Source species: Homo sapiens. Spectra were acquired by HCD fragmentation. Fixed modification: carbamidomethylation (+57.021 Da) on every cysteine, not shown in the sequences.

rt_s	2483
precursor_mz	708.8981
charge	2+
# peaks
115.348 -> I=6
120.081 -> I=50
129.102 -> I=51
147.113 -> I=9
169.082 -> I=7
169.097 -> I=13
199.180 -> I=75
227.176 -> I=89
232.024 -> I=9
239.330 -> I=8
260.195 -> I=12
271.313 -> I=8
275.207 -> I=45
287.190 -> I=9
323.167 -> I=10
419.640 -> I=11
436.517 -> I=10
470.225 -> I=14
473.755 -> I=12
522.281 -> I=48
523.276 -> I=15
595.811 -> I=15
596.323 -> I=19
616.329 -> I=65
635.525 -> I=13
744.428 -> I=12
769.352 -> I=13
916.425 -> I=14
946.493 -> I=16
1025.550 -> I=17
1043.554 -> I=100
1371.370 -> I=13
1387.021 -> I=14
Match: LLFPAMKPEDKK (high)
Molecular formula: C66H109N15O17S
Error: -2.1 ppm
Explained intensity: 77%
Backbone bonds with an ion: 7 of 11
From protein: Lysine--tRNA ligase (KARS1, Q15046)
Precursor neutral mass: 1415.782 Da
Assignments: 1043.554 is y9; 227.176 is b2; 199.180 is a2; 616.329 is y5; 129.102 is y1-H2O; 120.081 is immonium F; 522.281 is y9++; 275.207 is y2; 1025.550 is y9-H2O; 946.493 is y8; 595.811 is y10++; 470.225 is internal KPED; 169.097 is internal PA; 473.755 is y8++; 744.428 is y6; 147.113 is y1